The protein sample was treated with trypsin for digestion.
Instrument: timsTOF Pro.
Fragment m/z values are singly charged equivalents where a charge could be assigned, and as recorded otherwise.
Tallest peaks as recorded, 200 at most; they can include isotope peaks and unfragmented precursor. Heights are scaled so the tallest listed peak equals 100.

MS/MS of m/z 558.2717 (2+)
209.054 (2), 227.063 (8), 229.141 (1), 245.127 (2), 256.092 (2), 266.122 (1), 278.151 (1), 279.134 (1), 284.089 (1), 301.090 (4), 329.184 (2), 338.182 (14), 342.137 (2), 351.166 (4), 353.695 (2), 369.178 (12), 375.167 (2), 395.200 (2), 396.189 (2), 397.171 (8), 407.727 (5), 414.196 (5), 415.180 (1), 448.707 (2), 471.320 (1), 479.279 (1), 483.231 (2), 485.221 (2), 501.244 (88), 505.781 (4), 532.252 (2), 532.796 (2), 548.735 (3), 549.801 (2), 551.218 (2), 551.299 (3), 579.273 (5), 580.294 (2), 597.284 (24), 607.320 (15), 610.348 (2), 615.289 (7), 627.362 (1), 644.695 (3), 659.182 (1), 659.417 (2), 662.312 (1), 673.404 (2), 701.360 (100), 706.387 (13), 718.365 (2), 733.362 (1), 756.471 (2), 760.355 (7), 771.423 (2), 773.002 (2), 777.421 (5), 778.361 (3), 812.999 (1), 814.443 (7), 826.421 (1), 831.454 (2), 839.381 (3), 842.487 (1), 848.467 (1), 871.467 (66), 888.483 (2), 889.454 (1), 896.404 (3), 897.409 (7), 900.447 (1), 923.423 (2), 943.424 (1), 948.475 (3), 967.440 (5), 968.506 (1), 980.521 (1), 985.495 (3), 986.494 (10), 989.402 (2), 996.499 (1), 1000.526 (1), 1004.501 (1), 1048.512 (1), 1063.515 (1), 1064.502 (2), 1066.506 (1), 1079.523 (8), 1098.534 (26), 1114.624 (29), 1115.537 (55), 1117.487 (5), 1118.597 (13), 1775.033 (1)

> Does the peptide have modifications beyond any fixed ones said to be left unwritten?
Yes - lactylation on K5.

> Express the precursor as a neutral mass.
A neutral mass of 1114.529 Da follows from (m/z − 1.00728) × 2.

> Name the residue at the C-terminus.
R = arginine.

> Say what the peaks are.
338.182: y2
501.244: y3
701.360: y4
814.443: y5
407.727: y5++
871.467: y6
986.494: y7
415.180: b4
778.361: b6
483.231: y3-H2O
227.063: b2-H2O
284.089: b3-H2O
397.171: b4-H2O
597.284: b5-H2O
760.355: b6-H2O
923.423: b7-H2O
1115.537: p

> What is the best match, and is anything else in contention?
EDGLK(lac)YYR, 0.90

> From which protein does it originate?
Pyruvate dehydrogenase E1 component subunit alpha, somatic form, mitochondrial (Pdha1, P35486), residues 59 to 66.

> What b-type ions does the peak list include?
b4 and b6.

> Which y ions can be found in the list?
y2, y3, y4, y5, y6 and y7.